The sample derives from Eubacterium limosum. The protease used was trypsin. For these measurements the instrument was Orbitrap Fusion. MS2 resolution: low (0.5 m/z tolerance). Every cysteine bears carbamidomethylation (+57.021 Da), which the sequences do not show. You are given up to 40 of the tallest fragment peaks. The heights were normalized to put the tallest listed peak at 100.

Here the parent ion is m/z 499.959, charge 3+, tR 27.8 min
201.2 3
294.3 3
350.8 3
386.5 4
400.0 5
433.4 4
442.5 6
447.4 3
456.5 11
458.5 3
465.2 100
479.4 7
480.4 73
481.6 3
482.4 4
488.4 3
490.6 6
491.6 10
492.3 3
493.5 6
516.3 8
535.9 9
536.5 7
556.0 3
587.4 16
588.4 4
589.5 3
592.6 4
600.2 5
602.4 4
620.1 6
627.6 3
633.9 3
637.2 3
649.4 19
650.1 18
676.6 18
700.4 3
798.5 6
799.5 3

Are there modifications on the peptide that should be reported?
No, there is none to report.

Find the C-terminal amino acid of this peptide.
K, that is, lysine.

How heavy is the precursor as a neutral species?
1496.855 Da, found by subtracting 1.00728 from the m/z and multiplying the difference by 3.

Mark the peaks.
y4 (516.3); y5 (587.4); y6 (700.4); y7++ (386.5); y12++ (650.1); b8 (798.5); b9++ (456.5); b10++ or y9-H2O++ (491.6); b13++ or y13-H2O++ (676.6); y5 13C (588.4); b8 13C (799.5)

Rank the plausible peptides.
KAVAELDALAQQIK
Confidence: firm, 99%

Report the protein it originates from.
Flavodoxin family protein (B2M23_02895, A0AAC9QRR6), residues 170 to 183; the same sequence is also encoded elsewhere (other genes: 1).